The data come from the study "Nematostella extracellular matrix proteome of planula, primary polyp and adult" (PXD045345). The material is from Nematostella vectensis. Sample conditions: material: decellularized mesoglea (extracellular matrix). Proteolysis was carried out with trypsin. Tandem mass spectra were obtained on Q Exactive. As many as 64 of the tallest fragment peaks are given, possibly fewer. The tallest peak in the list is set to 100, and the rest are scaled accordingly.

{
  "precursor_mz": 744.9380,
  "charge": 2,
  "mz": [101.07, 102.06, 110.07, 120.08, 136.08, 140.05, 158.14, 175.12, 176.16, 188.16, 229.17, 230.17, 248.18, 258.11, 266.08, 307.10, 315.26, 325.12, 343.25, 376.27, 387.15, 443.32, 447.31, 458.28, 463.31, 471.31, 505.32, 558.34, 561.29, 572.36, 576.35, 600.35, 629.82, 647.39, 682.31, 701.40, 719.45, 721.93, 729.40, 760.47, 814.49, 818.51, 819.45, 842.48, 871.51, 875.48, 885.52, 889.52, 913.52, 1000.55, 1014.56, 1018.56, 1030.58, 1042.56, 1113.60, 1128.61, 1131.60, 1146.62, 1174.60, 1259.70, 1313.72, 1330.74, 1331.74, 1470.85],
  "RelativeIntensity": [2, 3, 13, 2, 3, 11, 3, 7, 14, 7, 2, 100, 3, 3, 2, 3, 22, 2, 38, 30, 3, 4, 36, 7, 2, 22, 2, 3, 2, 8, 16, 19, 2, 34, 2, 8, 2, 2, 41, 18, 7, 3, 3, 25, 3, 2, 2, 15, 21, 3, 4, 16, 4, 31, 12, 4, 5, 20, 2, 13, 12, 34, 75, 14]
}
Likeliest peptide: (tmt)-LQEEIAEAK(tmt)
Est. probability: 0.99
Modifications: a TMT 6/10/11-plex tag on the N-terminus and a TMT 6/10/11-plex tag on K9
Theoretical neutral mass: 1487.8601 Da
Mass error: +0.9 ppm
Matched intensity: 69%
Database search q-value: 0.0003
Protein match: ODAD1 central coiled coil region domain-containing protein (NEMVEDRAFT_v1g166693, A7S5J1)
Organism: Nematostella vectensis
Neutral mass: 1487.861 Da
Residues whose order the peaks leave open: none
Ions assigned: [(230.17, "whole tag"), (729.40, "b(4)"), (343.25, "b(1)"), (447.31, "y(2)"), (647.39, "y(4)"), (1042.56, "b(7)"), (376.27, "y(1)"), (842.48, "b(5)"), (471.31, "b(2)"), (315.26, "a(1)"), (913.52, "b(6)"), (1146.62, "y(8)"), (600.35, "b(3)"), (760.47, "y(5)"), (1018.56, "y(7)"), (576.35, "y(3)"), (889.52, "y(6)"), (1113.60, "b(8)"), (701.40, "a(4)"), (572.36, "a(3)"), (814.49, "a(5)"), (1128.61, "y(8)-H2O"), (443.32, "a(2)"), (1014.56, "a(7)"), (387.15, "int QEE"), (871.51, "y(6)-H2O"), (102.06, "imm. E"), (1000.55, "y(7)-H2O"), (258.11, "int QE"), (558.34, "y(3)-H2O"), (101.07, "imm. Q"), (885.52, "a(6)")]